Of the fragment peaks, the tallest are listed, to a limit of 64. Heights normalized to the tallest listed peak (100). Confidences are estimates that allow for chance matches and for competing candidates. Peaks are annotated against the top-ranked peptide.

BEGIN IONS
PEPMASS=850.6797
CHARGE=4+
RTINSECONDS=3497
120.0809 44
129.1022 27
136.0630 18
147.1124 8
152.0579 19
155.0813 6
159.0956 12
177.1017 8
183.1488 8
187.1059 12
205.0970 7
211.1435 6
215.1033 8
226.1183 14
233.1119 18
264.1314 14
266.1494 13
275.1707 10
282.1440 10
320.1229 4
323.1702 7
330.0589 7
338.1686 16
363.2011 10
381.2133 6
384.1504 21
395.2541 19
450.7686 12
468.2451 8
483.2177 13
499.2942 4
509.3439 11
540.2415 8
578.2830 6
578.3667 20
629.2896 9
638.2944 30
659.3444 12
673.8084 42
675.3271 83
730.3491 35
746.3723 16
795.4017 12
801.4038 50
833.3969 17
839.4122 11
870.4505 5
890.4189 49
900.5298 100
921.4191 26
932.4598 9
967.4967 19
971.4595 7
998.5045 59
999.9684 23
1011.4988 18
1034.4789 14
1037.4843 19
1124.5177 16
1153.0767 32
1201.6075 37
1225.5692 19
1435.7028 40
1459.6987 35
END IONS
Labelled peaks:
y1 +K 147.1124
y3 +GA 275.1707
y6 +SSE 578.2830
y7 +P 675.3271
y7^2 338.1686
y8 +A 746.3723
y9 +S 833.3969
y10 +G 890.4189
y11 +F 1037.4843
y12 +S 1124.5177
y13 +T 1225.5692
y15 +PL 1435.7028
y18^2 +WNK 932.4598
y20^2 +SA 1011.4988
y23^2 +PSV 1153.0767
y24^2 +P 1201.6075
y24^3 801.4038
b5 509.3439
b8 +S[Phospho]PP 870.4505
b9 +Q 998.5045
y1-H2O 129.1022
b6-H3PO4 578.3667
b9-H3PO4 900.5298
b9-H3PO4^2 450.7686
b10-H3PO4^2 499.2942
int(GP) 155.0813
int(FG-CO) 177.1017
int(PI-CO) 183.1488
int(SV) 187.1059
int(FG) 205.0970
int(PI) 211.1435
int(PQ) 226.1183
int(PPS-H2O) 264.1314
int(PPS) 282.1440
int(PPQ) 323.1702
int(PPSV) 381.2133
int(PPSVS) 468.2451
imm F 120.0809
Peptide: KLGPIS[Phospho]PPQPPSVSAWNKPLTSFGSAPSSEGAK [99%]
Molecular formula: C150H236N39O49P
Theoretical neutral mass: 3398.6912 Da
Error: -0.4 ppm
Intensity explained: 65%
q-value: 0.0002
Taxon: Homo sapiens

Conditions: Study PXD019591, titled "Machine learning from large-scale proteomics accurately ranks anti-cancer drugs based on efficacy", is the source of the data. In terms of species, the sample is from Homo sapiens. Sample conditions: material: cancer cell line. For digestion, trypsin was used. Analysis was carried out on Q Exactive Plus.